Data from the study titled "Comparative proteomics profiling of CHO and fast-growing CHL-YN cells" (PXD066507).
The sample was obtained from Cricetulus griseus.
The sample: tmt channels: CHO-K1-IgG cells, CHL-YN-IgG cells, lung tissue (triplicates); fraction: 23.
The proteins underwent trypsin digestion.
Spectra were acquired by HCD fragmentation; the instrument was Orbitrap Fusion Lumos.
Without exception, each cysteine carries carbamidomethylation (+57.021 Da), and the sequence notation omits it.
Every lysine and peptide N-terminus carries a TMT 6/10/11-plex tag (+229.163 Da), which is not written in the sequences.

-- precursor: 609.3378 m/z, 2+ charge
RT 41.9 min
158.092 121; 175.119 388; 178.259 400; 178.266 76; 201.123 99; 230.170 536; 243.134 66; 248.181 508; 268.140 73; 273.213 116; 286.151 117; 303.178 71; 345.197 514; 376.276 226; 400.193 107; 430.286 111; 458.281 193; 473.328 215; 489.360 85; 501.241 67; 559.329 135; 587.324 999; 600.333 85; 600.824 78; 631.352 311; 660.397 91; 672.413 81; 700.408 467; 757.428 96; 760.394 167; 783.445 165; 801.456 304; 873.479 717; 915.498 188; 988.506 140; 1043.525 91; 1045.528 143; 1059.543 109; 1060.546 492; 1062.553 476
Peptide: DLELTNQR 0.99
Mods: only the fixed ones
Formula: C48[13C]4H89N14[15N]O18
Precursor error: -0.3 ppm
Share of listed intensity explained: 64%
Bond coverage: 7 of 7
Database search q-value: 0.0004
From protein: Cerebellar degeneration-related protein 2-like isoform X2 (Cdr2l, A0A9J7GDP3)
Position in protein: 93-100
Precursor neutral mass: 1216.661 Da
Explained peaks: 587.324 [b3], 873.479 [y7], 230.170 [intact tag], 345.197 [b1], 700.408 [b4], 175.119 [y1], 631.352 [y5], 801.456 [b5], 458.281 [b2], 915.498 [b6], 760.394 [y6], 783.445 [b5-H2O], 559.329 [a3], 158.092 [y1-NH3], 286.151 [y2-NH3], 430.286 [a2], 400.193 [y3-NH3], 600.333 [parent-H2O^2+], 672.413 [a4], 600.824 [parent-NH3^2+], 303.178 [y2], 501.241 [y4-NH3], 243.134 [internal-LE]